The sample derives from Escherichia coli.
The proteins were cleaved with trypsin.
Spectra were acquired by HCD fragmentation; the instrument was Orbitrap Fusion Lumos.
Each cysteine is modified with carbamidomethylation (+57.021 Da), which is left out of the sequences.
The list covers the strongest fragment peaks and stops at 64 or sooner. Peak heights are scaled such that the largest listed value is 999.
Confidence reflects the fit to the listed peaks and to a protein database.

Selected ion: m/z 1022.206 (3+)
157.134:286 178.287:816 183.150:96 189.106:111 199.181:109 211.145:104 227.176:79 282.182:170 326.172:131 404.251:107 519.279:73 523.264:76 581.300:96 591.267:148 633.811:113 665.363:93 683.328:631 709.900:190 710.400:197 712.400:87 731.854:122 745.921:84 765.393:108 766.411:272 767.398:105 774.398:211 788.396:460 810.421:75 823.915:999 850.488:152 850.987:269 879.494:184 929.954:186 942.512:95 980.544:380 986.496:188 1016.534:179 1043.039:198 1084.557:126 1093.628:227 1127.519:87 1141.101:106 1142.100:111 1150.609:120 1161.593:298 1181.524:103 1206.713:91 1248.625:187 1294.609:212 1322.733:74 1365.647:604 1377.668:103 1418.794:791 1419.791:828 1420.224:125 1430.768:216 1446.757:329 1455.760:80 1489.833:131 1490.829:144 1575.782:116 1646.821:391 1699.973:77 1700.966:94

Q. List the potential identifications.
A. ILYDDAEHHSIAPLAPDLLTITFNGLSK
Match confidence: 99%

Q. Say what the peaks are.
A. PL-CO internal at 183.15, a2 at 199.18, PL internal at 211.15, b2 at 227.18, IAP internal at 282.18, PDL internal at 326.17, y4 at 404.25, b10^2 at 591.27, y6 at 665.36, b12^2 at 683.33, y13^2 at 709.90, y13^2 iso1 at 710.40, b13^2 at 731.85, y7 at 766.41, b14^2 at 788.40, b15^2 at 823.92, y16^2 at 850.49, y16^2 iso1 at 850.99, y8 at 879.49, b17^2 at 929.95, y9 at 980.54, b18^2 at 986.50, precursor-NH3^3 at 1016.53, b19^2 at 1043.04, b20-H2O^2 at 1084.56, y10 at 1093.63, b21-H2O^2 at 1141.10, b10 at 1181.52, y11 at 1206.71, b11 at 1294.61, b12 at 1365.65, y13 at 1418.79, y13 iso1 at 1419.79, y14 at 1489.83, y14 iso1 at 1490.83, b14 at 1575.78, b15 at 1646.82, y16 at 1699.97, y16 iso1 at 1700.97

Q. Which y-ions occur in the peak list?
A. y4, y6, y7, y8, y9, y10, y11, y13, y14 and y16.

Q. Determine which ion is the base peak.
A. The signal at m/z 823.915 is annotated b15^2: the first 15 residues (ILYDDAEHHSIAPLA), charge 2+.

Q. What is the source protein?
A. Glutamate-pyruvate aminotransferase AlaA (alaA, P0A959), residues 213 to 240.